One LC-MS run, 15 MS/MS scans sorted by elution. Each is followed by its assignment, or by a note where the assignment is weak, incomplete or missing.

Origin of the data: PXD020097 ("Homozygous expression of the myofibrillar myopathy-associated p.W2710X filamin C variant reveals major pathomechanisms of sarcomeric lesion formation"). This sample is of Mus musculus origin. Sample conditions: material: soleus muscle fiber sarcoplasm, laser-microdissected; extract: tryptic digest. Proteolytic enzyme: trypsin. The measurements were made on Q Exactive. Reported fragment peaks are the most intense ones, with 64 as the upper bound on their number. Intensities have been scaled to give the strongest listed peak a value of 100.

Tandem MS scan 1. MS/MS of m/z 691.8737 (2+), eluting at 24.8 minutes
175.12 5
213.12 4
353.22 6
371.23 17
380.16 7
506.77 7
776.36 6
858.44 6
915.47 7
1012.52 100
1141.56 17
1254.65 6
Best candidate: KLEPGGGAEAQAVR
Probability: 90%
Monoisotopic mass: 1381.7314 Da | Bonds covered: 6 of 13 | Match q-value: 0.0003 | Observed mass: 1381.733 Da
Peak assignments:
175.12 5 y1
213.12 4 n/a
353.22 6 b3-H2O
371.23 17 b3
380.16 7 n/a
506.77 7 y11++
776.36 6 n/a
858.44 6 y9
915.47 7 y10
1012.52 100 y11
1141.56 17 y12
1254.65 6 y13

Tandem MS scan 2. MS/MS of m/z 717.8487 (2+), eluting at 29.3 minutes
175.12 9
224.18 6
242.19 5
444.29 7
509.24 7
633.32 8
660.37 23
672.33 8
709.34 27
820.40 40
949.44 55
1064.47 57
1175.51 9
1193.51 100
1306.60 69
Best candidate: KLEDEC(+57.02)SELK(+27.99)R
Probability: 85%
Monoisotopic mass: 1433.6820 Da | Bonds covered: 8 of 10 | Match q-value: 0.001 | Observed mass: 1433.683 Da
Peak assignments:
175.12 9 y1
224.18 6 b2-H2O
242.19 5 b2
444.29 7 y3
509.24 7 n/a
633.32 8 n/a
660.37 23 y5
672.33 8 n/a
709.34 27 precursor-NH3++
820.40 40 y6
949.44 55 y7
1064.47 57 y8
1175.51 9 y9-H2O
1193.51 100 y9
1306.60 69 y10

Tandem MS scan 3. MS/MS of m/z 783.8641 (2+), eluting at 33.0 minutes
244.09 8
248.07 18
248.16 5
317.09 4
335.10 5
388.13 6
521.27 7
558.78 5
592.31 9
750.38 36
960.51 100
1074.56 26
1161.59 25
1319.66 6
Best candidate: SC(+57.02)SASNPLGTASSTAR
Probability: 99%
Monoisotopic mass: 1565.7104 Da | Bonds covered: 8 of 15 | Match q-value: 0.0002 | Observed mass: 1565.714 Da
Peak assignments:
244.09 8 n/a
248.07 18 b2
248.16 5 n/a
317.09 4 b3-H2O
335.10 5 b3
388.13 6 b4-H2O
521.27 7 y5
558.78 5 n/a
592.31 9 y6
750.38 36 y8
960.51 100 y10
1074.56 26 y11
1161.59 25 y12
1319.66 6 y14

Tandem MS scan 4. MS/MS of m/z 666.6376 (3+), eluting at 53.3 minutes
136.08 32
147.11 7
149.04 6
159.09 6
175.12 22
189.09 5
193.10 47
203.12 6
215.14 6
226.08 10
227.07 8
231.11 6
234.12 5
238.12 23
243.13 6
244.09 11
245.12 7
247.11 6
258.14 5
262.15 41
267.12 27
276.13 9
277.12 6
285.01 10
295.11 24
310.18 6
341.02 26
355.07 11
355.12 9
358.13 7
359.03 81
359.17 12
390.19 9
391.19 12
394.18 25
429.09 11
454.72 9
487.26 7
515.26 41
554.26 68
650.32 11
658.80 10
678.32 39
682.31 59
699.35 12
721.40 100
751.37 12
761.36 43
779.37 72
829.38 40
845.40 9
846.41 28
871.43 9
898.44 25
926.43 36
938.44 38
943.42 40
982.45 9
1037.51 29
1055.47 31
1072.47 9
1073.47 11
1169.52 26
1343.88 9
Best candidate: RSDK(+27.99)YTFENFQYESR
Probability: 90%
Monoisotopic mass: 1996.8915 Da | Bonds covered: 12 of 14 | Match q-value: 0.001 | Observed mass: 1996.891 Da
Peak assignments:
136.08 32 imm. Y
147.11 7 n/a
149.04 6 n/a
159.09 6 n/a
175.12 22 y1
189.09 5 n/a
193.10 47 n/a
203.12 6 n/a
215.14 6 n/a
226.08 10 internal EN-H2O
227.07 8 n/a
231.11 6 n/a
234.12 5 n/a
238.12 23 n/a
243.13 6 n/a
244.09 11 internal EN
245.12 7 y2-NH3
247.11 6 n/a
258.14 5 n/a
262.15 41 y2
267.12 27 n/a
276.13 9 internal FQ
277.12 6 internal FE
285.01 10 n/a
295.11 24 n/a
310.18 6 n/a
341.02 26 n/a
355.07 11 n/a
355.12 9 n/a
358.13 7 n/a
359.03 81 n/a
359.17 12 b3
390.19 9 b6++
391.19 12 y3
394.18 25 n/a
429.09 11 n/a
454.72 9 b7-H2O++
487.26 7 n/a
515.26 41 b4
554.26 68 y4
650.32 11 a5
658.80 10 b10++
678.32 39 b5
682.31 59 y5
699.35 12 n/a
721.40 100 n/a
751.37 12 a6
761.36 43 b6-H2O
779.37 72 b6
829.38 40 y6
845.40 9 n/a
846.41 28 n/a
871.43 9 n/a
898.44 25 a7
926.43 36 b7
938.44 38 n/a
943.42 40 y7
982.45 9 n/a
1037.51 29 n/a
1055.47 31 b8
1072.47 9 y8
1073.47 11 y8 isotope
1169.52 26 b9
1343.88 9 n/a

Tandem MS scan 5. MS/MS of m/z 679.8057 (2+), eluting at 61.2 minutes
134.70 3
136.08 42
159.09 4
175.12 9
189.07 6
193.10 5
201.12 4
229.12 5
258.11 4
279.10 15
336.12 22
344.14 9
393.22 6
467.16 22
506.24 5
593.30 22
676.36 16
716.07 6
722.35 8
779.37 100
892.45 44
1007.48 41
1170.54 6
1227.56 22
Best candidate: MGYDLGEAEFAR
Probability: 99%
Monoisotopic mass: 1357.5973 Da | Bonds covered: 9 of 11 | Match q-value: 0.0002 | Observed mass: 1357.597 Da
Peak assignments:
134.70 3 n/a
136.08 42 imm. Y
159.09 4 n/a
175.12 9 y1
189.07 6 b2
193.10 5 n/a
201.12 4 internal DL-CO
229.12 5 internal DL
258.11 4 internal GEA
279.10 15 internal YD
336.12 22 internal GYD
344.14 9 n/a
393.22 6 y3
467.16 22 b4
506.24 5 n/a
593.30 22 y5
676.36 16 n/a
716.07 6 n/a
722.35 8 y6
779.37 100 y7
892.45 44 y8
1007.48 41 y9
1170.54 6 y10
1227.56 22 y11

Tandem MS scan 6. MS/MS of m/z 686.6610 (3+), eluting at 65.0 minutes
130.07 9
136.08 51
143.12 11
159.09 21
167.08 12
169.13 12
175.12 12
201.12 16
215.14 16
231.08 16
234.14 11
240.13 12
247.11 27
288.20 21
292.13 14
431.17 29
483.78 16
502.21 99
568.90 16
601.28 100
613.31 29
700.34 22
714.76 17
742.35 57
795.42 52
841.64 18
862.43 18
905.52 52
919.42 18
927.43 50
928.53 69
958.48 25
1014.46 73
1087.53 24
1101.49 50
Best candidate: (+57.02)-VC(+57.02)NAVVSGLSSGQEYQFR
Probability: 75%
Observed mass: 2056.961 Da
Peak assignments:
130.07 9 n/a
136.08 51 imm. Y
143.12 11 n/a
159.09 21 n/a
167.08 12 n/a
169.13 12 n/a
175.12 12 y1
201.12 16 internal LS
215.14 16 n/a
231.08 16 n/a
234.14 11 n/a
240.13 12 n/a
247.11 27 n/a
288.20 21 n/a
292.13 14 internal YQ
431.17 29 b3
483.78 16 n/a
502.21 99 b4
568.90 16 n/a
601.28 100 b5
613.31 29 y4
700.34 22 b6
714.76 17 n/a
742.35 57 y5
795.42 52 n/a
841.64 18 n/a
862.43 18 y16-H2O++
905.52 52 n/a
919.42 18 n/a
927.43 50 y7
928.53 69 n/a
958.48 25 n/a
1014.46 73 y8
1087.53 24 n/a
1101.49 50 y9

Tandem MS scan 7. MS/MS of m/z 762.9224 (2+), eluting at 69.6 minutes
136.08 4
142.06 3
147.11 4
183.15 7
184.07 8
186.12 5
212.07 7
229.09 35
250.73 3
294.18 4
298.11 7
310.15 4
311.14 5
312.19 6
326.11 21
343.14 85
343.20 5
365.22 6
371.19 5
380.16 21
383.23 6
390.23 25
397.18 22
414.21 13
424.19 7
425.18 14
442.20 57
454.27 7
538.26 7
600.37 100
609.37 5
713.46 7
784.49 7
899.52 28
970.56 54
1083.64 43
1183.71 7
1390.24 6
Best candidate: no peptide assigned
Observed mass: 1523.830 Da

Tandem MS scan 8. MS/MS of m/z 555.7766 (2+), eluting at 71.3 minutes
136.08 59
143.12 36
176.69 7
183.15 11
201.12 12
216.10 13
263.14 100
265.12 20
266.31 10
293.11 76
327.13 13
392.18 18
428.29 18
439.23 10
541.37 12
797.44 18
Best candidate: YEVLSQQPF
Probability: 60%
Observed mass: 1109.539 Da
Peak assignments:
136.08 59 imm. Y
143.12 36 n/a
176.69 7 n/a
183.15 11 n/a
201.12 12 internal LS
216.10 13 internal SQ
263.14 100 y2
265.12 20 a2
266.31 10 n/a
293.11 76 b2
327.13 13 n/a
392.18 18 b3
428.29 18 n/a
439.23 10 n/a
541.37 12 n/a
797.44 18 n/a

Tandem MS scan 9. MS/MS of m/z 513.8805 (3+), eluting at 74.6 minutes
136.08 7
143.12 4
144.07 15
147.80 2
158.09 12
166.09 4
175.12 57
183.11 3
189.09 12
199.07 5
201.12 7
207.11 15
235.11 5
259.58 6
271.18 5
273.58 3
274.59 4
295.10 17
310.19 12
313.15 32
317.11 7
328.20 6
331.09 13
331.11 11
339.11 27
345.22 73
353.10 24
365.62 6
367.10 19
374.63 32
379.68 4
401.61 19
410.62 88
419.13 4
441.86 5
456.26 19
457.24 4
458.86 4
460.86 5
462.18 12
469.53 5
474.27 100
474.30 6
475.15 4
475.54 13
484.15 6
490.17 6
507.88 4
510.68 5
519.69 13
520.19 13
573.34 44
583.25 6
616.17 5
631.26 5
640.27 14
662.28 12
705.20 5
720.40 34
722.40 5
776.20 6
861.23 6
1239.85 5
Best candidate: DTGTYEDFVEGLR with a calcium ion in place of two protons (+37.947 Da) (unlocalised)
Probability: 90%
Observed mass: 1538.620 Da
Peak assignments:
136.08 7 imm. Y
143.12 4 n/a
144.07 15 n/a
147.80 2 n/a
158.09 12 y1-NH3
166.09 4 n/a
175.12 57 y1
183.11 3 n/a
189.09 12 a2
199.07 5 b2-H2O
201.12 7 n/a
207.11 15 n/a
235.11 5 n/a
259.58 6 n/a
271.18 5 y2-NH3
273.58 3 n/a
274.59 4 n/a
295.10 17 n/a
310.19 12 n/a
313.15 32 n/a
317.11 7 n/a
328.20 6 y3-NH3
331.09 13 n/a
331.11 11 n/a
339.11 27 n/a
345.22 73 y3
353.10 24 n/a
365.62 6 n/a
367.10 19 n/a
374.63 32 n/a
379.68 4 n/a
401.61 19 n/a
410.62 88 n/a
419.13 4 n/a
441.86 5 y11+++
456.26 19 y4-H2O
457.24 4 y4-NH3
458.86 4 n/a
460.86 5 n/a
462.18 12 n/a
469.53 5 n/a
474.27 100 y4
474.30 6 n/a
475.15 4 n/a
475.54 13 y12+++
484.15 6 n/a
490.17 6 n/a
507.88 4 precursor-H2O+++
510.68 5 n/a
519.69 13 n/a
520.19 13 n/a
573.34 44 y5
583.25 6 y9++
616.17 5 n/a
631.26 5 n/a
640.27 14 n/a
662.28 12 y11++
705.20 5 b6
720.40 34 y6
722.40 5 n/a
776.20 6 n/a
861.23 6 n/a
1239.85 5 n/a

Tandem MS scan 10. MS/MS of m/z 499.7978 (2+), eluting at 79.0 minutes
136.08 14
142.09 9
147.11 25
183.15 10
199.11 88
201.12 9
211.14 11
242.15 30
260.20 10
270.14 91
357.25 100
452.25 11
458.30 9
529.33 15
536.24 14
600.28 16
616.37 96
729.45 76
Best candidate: (+27.99)-IGALSATPLK
Probability: 90%
Monoisotopic mass: 997.5808 Da | Bonds covered: 9 of 9 | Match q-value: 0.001 | Observed mass: 997.581 Da
Peak assignments:
136.08 14 n/a
142.09 9 b1
147.11 25 y1
183.15 10 internal PL-CO
199.11 88 b2
201.12 9 internal LS
211.14 11 internal PL
242.15 30 a3
260.20 10 y2
270.14 91 b3
357.25 100 y3
452.25 11 b5-H2O
458.30 9 y4
529.33 15 y5
536.24 14 n/a
600.28 16 n/a
616.37 96 y6
729.45 76 y7

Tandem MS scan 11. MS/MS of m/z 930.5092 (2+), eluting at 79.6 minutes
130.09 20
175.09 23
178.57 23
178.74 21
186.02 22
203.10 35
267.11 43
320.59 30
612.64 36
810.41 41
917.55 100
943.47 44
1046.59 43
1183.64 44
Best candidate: AMLTFLHEPAVLYNLK
Probability: 60%
Observed mass: 1859.004 Da
Peak assignments:
130.09 20 y1-NH3
175.09 23 a2
178.57 23 n/a
178.74 21 n/a
186.02 22 n/a
203.10 35 n/a
267.11 43 internal HE
320.59 30 n/a
612.64 36 n/a
810.41 41 n/a
917.55 100 y8
943.47 44 b8
1046.59 43 y9
1183.64 44 y10

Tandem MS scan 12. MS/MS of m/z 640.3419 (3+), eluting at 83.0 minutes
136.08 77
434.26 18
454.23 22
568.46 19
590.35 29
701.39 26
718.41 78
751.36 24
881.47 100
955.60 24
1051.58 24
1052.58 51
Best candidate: DPLNETVVGLYQK(+27.99)SSLK
Probability: 40%
Observed mass: 1918.004 Da
Peak assignments:
136.08 77 imm. Y
434.26 18 y4
454.23 22 internal PLNE
568.46 19 n/a
590.35 29 y5
701.39 26 y6-NH3
718.41 78 y6
751.36 24 b7-H2O
881.47 100 y7
955.60 24 n/a
1051.58 24 y9
1052.58 51 n/a

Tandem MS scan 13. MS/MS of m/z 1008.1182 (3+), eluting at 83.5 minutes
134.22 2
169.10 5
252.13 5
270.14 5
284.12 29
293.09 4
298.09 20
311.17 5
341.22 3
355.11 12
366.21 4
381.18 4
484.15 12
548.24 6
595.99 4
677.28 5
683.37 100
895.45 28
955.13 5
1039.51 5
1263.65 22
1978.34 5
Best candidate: C(+39.99)GPGEPAYTDEPVNMSAPATVPDPPENVK
Probability: 35%
Observed mass: 3021.333 Da
Peak assignments:
134.22 2 n/a
169.10 5 internal PA
252.13 5 internal PAT-H2O
270.14 5 internal PAT
284.12 29 internal PGE
293.09 4 n/a
298.09 20 b3
311.17 5 internal PVN
341.22 3 n/a
355.11 12 b4
366.21 4 n/a
381.18 4 internal PGEP
484.15 12 b5
548.24 6 internal PAYTD
595.99 4 n/a
677.28 5 internal PAYTDE
683.37 100 y6
895.45 28 y8
955.13 5 n/a
1039.51 5 n/a
1263.65 22 y12
1978.34 5 n/a

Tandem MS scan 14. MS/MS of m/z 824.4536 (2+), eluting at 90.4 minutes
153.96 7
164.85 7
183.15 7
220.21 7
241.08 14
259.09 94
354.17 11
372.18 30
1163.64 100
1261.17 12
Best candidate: EELIPLQFYGTLPK
Probability: 60%
Observed mass: 1646.893 Da
Peak assignments:
153.96 7 n/a
164.85 7 n/a
183.15 7 n/a
220.21 7 n/a
241.08 14 b2-H2O
259.09 94 b2
354.17 11 b3-H2O
372.18 30 b3
1163.64 100 y10
1261.17 12 n/a

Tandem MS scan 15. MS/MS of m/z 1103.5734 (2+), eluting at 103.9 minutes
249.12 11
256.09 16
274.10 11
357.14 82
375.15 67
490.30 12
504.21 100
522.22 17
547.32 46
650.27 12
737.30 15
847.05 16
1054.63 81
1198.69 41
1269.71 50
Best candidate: (+27.99)-SSATFQSTVAGSPPISITWLK
Probability: 40%
Observed mass: 2205.132 Da
Peak assignments:
249.12 11 internal TF
256.09 16 b3-H2O
274.10 11 b3
357.14 82 b4-H2O
375.15 67 b4
490.30 12 n/a
504.21 100 b5-H2O
522.22 17 b5
547.32 46 y4
650.27 12 b6
737.30 15 b7
847.05 16 n/a
1054.63 81 y9
1198.69 41 y11
1269.71 50 y12